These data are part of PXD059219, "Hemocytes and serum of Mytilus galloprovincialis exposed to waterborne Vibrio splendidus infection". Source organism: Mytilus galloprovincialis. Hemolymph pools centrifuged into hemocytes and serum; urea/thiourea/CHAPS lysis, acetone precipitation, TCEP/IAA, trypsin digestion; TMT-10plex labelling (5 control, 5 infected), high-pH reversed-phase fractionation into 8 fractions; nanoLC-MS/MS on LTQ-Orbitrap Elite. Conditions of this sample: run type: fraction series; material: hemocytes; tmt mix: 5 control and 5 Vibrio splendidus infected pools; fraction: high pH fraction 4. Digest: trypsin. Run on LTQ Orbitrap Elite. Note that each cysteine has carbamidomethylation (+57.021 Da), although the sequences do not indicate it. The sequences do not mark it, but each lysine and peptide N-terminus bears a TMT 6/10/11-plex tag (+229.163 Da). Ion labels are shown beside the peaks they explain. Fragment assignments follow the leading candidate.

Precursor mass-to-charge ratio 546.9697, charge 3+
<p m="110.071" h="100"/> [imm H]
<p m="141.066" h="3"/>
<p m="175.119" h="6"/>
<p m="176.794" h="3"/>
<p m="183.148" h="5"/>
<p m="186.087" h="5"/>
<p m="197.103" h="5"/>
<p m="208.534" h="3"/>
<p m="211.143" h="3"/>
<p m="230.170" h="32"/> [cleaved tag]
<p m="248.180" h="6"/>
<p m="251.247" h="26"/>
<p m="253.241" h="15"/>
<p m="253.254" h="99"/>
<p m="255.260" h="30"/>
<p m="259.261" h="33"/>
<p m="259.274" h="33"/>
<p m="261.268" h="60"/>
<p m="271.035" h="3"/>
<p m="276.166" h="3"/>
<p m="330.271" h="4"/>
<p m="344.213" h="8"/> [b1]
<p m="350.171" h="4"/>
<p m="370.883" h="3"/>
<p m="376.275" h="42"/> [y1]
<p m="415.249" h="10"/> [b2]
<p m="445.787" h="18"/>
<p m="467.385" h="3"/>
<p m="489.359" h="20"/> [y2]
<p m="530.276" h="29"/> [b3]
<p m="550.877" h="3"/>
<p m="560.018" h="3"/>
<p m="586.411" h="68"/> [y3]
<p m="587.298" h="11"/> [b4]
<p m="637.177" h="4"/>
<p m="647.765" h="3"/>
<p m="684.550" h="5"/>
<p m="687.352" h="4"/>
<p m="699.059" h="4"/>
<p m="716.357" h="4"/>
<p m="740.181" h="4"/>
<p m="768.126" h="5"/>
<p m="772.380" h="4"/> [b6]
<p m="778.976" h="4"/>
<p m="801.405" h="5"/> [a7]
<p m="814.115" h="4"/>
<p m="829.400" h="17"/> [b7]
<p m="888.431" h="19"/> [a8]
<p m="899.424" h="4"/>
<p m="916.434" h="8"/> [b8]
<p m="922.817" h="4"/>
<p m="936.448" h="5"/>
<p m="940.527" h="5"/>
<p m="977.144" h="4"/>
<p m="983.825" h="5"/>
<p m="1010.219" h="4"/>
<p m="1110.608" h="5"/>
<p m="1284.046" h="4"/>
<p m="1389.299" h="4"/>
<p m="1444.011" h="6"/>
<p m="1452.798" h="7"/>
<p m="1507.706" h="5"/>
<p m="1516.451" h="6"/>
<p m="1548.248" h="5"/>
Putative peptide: NAN[Deamidated]GQGGSHPLK - 99%
Chemical formula: C64[13C]8H117N19[15N]2O22 | Calculated monoisotopic mass: 1637.8891 Da | Error: -1.1 ppm | Matched intensity: 43% | Cleavages seen: 10 of 11 | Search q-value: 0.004 | Protein match: Apextrin-like protein (apelB, G0YL86) | Taxon: Mytilus galloprovincialis